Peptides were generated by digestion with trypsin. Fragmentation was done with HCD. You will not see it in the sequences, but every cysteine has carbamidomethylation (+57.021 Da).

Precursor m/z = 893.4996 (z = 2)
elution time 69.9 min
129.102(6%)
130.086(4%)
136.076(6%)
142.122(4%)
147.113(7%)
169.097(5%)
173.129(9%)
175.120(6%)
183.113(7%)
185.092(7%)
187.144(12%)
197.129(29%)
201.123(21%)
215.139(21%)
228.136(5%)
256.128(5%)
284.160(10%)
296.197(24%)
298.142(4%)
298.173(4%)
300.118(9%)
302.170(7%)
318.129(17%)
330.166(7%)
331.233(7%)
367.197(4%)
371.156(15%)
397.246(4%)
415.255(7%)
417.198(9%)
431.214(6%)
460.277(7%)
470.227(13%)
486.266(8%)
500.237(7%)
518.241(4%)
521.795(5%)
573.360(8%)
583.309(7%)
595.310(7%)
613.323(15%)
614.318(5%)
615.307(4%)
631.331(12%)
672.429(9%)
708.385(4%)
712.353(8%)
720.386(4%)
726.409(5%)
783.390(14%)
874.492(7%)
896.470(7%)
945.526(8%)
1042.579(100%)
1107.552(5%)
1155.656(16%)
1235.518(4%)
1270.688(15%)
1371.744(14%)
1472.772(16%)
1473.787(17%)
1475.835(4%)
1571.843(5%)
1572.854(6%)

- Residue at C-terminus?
  The residue is lysine (K).

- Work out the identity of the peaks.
  147.113 -> y1, 331.233 -> y3, 460.277 -> y4, 573.360 -> y5, 672.429 -> y6, 874.492 -> y8, 945.526 -> y9, 1042.579 -> y10, 521.795 -> y10²⁺, 1155.656 -> y11, 1270.688 -> y12, 1371.744 -> y13, 1472.772 -> y14, 1571.843 -> y15, 215.139 -> b2, 415.255 -> b4, 631.331 -> b6, 129.102 -> y1-H2O, 130.086 -> y1-NH3, 197.129 -> b2-H2O, 296.197 -> b3-H2O, 397.246 -> b4-H2O, 613.323 -> b6-H2O, 726.409 -> b7-H2O, 187.144 -> a2, 169.097 -> internal-PA, 173.129 -> internal-TV-CO, 183.113 -> internal-TV-H2O, 201.123 -> internal-TV, 256.128 -> internal-PAS, 284.160 -> internal-TVT-H2O, 300.118 -> internal-TTD-H2O, 302.170 -> internal-TVT, 318.129 -> internal-TTD, 330.166 -> internal-TDL, 371.156 -> internal-PASD, 417.198 -> internal-VTTD, 431.214 -> internal-TTDL, 470.227 -> internal-PASDV, 583.309 -> internal-PASDVL, 1473.787 -> y14 13C, 1572.854 -> y15 13C

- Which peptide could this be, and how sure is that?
  ITVTTDLPASDVLEALK (99%)

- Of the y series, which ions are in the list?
  y1, y3, y4, y5, y6, y8, y9, y10, y11, y12, y13, y14 and y15.

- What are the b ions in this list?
  b2, b4 and b6.

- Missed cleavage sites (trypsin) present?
  No missed sites.